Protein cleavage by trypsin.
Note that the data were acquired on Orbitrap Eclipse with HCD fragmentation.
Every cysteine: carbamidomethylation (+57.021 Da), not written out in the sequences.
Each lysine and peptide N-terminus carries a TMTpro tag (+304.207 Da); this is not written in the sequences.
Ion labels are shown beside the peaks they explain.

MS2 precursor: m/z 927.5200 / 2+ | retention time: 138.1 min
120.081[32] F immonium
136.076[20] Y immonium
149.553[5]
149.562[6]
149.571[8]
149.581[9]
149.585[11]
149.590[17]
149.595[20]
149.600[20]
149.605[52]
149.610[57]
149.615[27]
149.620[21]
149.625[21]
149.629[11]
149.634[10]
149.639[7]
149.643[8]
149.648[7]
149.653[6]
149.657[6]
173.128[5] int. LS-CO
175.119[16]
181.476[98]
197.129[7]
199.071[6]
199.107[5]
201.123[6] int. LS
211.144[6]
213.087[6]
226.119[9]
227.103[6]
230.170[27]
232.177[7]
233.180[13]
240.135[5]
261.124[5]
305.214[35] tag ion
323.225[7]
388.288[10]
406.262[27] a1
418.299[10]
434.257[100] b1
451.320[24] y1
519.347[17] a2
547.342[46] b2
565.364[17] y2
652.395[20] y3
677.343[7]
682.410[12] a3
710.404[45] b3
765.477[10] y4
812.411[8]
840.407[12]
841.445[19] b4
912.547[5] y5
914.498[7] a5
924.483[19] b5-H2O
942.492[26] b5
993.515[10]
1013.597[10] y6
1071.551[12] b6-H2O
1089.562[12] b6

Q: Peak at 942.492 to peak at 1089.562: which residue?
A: Here the gap is 147.070, a match for phenylalanine (F) with its residue mass of 147.068.

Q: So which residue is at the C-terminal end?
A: The residue is lysine (K).

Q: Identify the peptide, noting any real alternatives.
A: EIYMTFLSNK [confident, 99%]

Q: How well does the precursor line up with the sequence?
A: Calculation gives m/z 927.5200, hence an error of 0.0 ppm.